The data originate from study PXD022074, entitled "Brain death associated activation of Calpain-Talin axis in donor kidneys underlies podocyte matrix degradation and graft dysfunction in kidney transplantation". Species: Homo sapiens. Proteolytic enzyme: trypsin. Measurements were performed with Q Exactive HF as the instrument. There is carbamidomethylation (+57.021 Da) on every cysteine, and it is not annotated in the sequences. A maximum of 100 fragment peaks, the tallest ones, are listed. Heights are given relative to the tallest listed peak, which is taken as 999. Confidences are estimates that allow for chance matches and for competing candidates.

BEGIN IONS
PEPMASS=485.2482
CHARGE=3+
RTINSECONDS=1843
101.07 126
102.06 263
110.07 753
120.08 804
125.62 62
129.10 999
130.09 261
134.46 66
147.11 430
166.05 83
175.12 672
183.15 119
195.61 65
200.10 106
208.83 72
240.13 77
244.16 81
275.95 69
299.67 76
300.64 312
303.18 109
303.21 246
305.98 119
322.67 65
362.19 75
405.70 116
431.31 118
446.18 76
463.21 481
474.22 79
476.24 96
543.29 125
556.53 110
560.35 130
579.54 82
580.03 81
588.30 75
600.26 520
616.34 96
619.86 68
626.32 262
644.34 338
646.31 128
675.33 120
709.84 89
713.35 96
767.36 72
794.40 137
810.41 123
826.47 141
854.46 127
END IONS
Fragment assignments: 175.12 -> y1 +R, 303.18 -> y3 +GA, 463.21 -> y4 +C, 600.26 -> y5 +H, 300.64 -> y5^2, 713.35 -> y6 +L, 810.41 -> y7 +P, 405.70 -> y7^2, 543.29 -> b5, 644.34 -> b6 +T, 322.67 -> b6^2, 854.46 -> b8 +PL, 446.18 -> y4-NH3, 626.32 -> b6-H2O, 362.19 -> b7-H2O^2, 616.34 -> a6, 826.47 -> a8, 110.07 -> immonium H
Best candidate: TRDGLTPLHCGAR
How sure: 99%
Modified residues: only the fixed ones; Formula: C59H100N22O19S; Calculated mass: 1452.7256 Da; Intensity explained: 45%; Backbone bonds with an ion: 7 of 12; Protein: Ankyrin-3 (ANK3, Q12955); Location: 298-310; Order not shown by the fragments: T1-L5, G11-A12